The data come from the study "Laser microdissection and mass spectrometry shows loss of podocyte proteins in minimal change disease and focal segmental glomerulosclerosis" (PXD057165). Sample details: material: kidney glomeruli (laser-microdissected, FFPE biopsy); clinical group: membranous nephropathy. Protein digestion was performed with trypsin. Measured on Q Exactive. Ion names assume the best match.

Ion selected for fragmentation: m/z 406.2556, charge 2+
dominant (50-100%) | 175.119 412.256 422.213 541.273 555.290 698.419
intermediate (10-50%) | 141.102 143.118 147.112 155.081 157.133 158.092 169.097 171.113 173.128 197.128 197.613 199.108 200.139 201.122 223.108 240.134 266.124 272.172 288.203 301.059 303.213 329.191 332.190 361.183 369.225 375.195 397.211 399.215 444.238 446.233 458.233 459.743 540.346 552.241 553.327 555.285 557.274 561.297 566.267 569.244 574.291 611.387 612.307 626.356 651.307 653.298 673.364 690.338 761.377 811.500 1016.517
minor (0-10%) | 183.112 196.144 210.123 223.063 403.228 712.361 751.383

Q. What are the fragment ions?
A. {"y(7)": 698.419, "y(4)": 412.256, "y(1)": 147.112, "y(6)": 611.387, "b(2)": 201.122, "p": 811.500, "y(5)": 540.346, "a(2)": 173.128, "y(2)-18": 200.139, "b(2)-18": 183.112}

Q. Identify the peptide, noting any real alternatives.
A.
1. LSAKPPAK 99%

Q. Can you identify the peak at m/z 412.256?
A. m/z 412.256 is labelled y(4), which refers to the last 4 residues (PPAK), charge 1+.

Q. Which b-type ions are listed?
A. b2.

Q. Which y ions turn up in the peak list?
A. y1, y4, y5, y6 and y7.